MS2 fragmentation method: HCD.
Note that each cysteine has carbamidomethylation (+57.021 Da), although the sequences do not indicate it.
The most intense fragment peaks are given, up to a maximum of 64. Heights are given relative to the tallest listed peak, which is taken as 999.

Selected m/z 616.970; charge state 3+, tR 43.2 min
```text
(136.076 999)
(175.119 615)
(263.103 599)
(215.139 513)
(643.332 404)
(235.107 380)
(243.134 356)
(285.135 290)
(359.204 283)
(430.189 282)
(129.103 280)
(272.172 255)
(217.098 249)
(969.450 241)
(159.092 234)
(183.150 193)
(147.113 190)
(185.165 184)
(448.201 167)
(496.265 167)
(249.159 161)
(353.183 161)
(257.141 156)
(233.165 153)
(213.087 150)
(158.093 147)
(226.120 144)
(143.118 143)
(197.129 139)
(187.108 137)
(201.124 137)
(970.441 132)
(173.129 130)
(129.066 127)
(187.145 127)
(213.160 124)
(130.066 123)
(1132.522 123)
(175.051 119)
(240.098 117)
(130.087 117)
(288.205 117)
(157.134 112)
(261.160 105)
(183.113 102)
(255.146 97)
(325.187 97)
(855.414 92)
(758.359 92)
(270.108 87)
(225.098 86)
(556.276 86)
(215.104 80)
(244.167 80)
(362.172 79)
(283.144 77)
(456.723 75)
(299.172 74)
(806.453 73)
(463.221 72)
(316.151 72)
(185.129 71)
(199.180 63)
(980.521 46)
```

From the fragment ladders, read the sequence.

A neutral mass of 1847.888 Da follows from the precursor at m/z 616.970 with charge 3+.

y fragments, read from the C-terminus, starting with one water and one proton (19.018):
y1 175.119: +156.101 = R
y2 272.172: +97.053 = P
y3 359.204: +87.032 = S
y4 496.265: +137.061 = H
y5 643.332: +147.067 = F
y6 758.359: +115.027 = D
y7 855.414: +97.055 = P
y ion 969.450: +114.036 = tentatively N, or G + G
y ion 1132.522: +163.072 = Y
Gap from the last y ion to MH+: 716.37 = a stretch of undetermined residues

The b ions, taken from the N-terminus, build up from a proton (1.007):
b2 263.103: +262.096 = a gap, perhaps D + F, or M + M
b3 362.172: +99.069 = V

b 362.172 plus y 1132.522 differs from the neutral mass plus two protons by 355.21 = a stretch of undetermined residues

These steps get as far as [262.096 Da]V[355.21 Da]Y[114.036 Da]PDFHSPR, leaving the gaps open.

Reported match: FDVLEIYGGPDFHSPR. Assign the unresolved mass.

262.096: FD, 262.095 by calculation
355.21: LEI, 355.211 by calculation
114.036: GG, 114.043 by calculation
Total: 1847.884 Da calculated, 1847.888 Da from the precursor.

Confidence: 99%
Fragment matches: 136.076: immonium Y, 175.119: y1, 263.103: b2, 215.139: int LE-CO, 643.332: y5, 235.107: a2, 243.134: int LE, 285.135: int FH, 359.204: y3, 272.172: y2, 969.450: y9, 185.165: int VL-CO, 496.265: y4, 257.141: int FH-CO, 213.087: int PD, 158.093: y1-NH3, 187.108: int DV-CO, 213.160: int VL, 1132.522: y10, 255.146: y2-NH3, 855.414: y7, 758.359: y6, 270.108: int GPD, 225.098: int HS, 215.104: int DV, 362.172: b3, 456.723: y8 2+, 463.221: int EIYG